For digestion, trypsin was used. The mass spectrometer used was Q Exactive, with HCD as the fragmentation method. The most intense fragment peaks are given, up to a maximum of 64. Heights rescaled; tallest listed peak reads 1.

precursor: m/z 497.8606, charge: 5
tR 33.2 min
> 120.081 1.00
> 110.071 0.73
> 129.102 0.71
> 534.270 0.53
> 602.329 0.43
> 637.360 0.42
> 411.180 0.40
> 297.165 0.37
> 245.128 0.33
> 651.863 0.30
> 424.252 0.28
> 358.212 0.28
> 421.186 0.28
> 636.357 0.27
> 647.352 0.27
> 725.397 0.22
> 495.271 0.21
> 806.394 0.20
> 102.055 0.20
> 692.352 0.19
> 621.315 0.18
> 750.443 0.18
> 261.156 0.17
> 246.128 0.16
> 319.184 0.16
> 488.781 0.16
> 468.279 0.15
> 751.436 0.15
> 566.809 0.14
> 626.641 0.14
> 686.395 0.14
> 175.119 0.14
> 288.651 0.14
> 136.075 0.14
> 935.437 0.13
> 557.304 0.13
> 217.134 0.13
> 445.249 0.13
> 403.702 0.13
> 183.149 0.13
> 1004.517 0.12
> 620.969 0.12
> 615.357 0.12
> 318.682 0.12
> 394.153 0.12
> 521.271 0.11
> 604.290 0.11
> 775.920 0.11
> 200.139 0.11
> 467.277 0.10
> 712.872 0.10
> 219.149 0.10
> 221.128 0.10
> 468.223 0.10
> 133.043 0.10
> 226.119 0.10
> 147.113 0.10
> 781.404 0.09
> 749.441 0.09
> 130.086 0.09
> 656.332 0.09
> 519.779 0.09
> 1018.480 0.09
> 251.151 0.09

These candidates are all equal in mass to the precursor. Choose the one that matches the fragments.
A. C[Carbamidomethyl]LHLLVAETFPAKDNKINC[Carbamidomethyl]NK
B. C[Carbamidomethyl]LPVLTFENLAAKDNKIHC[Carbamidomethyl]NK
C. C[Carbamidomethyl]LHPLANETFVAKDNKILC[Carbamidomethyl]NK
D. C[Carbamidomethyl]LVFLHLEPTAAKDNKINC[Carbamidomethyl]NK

Candidate C. The matched b and y ions number 6 for A, 3 for B, 20 for C and 3 for D.

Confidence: firm, 99%
Peaks accounted for: y1 147.113; y2 261.156; y3 421.186; y4 534.270; y5 647.352; y7(2+) 445.249; y7(3+) 297.165; y8 1004.517; y9(2+) 566.809; y10(2+) 602.329; y11(2+) 651.863; y12(2+) 725.397; y13(2+) 775.920; b3 411.180; b5 621.315; b6 692.352; b7 806.394; b7(2+) 403.702; b8 935.437; b8(2+) 468.223; y1-H2O 129.102; y1-NH3 130.086; b9-H2O 1018.480; a1 133.043; a2 246.128; int(AK) 200.139; int(LH) 251.151; imm E 102.055; imm H 110.071; imm F 120.081